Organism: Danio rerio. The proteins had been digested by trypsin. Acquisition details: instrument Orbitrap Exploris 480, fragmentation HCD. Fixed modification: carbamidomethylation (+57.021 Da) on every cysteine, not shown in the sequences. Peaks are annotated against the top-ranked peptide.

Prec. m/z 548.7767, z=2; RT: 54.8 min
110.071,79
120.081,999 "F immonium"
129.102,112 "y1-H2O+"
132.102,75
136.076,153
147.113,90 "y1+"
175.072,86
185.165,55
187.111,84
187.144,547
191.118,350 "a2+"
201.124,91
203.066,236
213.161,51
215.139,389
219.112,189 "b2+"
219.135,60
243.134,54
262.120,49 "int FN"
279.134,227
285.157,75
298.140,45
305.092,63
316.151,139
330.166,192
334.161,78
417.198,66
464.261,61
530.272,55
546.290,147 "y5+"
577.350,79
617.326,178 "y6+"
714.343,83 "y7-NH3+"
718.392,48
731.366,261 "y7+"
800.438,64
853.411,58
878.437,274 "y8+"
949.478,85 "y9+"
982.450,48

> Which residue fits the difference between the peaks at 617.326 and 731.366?
Peak-to-peak difference 114.040; matches asparagine (N), residue mass 114.043.

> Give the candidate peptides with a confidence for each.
{"FAFNAGNVEK": "99%"}

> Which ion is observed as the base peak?
Ion F immonium is the peak at m/z 120.081: the immonium ion of phenylalanine.

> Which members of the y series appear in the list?
y1, y5, y6, y7, y8 and y9.